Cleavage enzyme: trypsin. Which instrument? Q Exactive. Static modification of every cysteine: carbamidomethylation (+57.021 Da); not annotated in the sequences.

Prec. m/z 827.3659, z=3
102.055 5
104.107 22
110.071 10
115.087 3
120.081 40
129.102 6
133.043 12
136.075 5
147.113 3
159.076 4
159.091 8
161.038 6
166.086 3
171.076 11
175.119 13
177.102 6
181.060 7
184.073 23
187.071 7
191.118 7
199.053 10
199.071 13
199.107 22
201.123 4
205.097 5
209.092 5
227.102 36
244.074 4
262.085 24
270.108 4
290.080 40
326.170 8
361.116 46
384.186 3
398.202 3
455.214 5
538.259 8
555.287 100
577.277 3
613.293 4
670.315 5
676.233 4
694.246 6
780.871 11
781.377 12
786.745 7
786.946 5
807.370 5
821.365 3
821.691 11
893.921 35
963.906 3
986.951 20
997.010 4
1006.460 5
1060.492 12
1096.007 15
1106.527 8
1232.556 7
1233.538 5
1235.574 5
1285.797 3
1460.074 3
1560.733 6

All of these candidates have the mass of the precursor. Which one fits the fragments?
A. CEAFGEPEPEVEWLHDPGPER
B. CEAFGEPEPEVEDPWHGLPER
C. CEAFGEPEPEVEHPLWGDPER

Option A.

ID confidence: 99%
Assigned peaks: 102.055 [imm(E)], 110.071 [imm(H)], 120.081 [imm(F)], 133.043 [a1], 159.076 [int GE-CO], 159.091 [imm(W)], 175.119 [y1], 177.102 [int FG-CO], 187.071 [int GE], 199.107 [int EP-CO], 205.097 [int FG], 209.092 [int EP-H2O], 227.102 [int EP], 262.085 [a2], 270.108 [int DPG], 290.080 [b2], 326.170 [int PEV], 361.116 [b3], 384.186 [y3-NH3], 455.214 [int EPEV], 538.259 [y5-NH3], 555.287 [y5], 670.315 [y6], 676.233 [b6-H2O], 694.246 [b6], 780.871 [y13^2], 781.377 [y13^2+i], 807.370 [y7], 821.365 [precursor-H2O^3], 821.691 [precursor-NH3^3], 893.921 [y15^2], 986.951 [y17^2], 1060.492 [y18^2], 1096.007 [y19^2], 1106.527 [y9], 1235.574 [y10], 1560.733 [y13]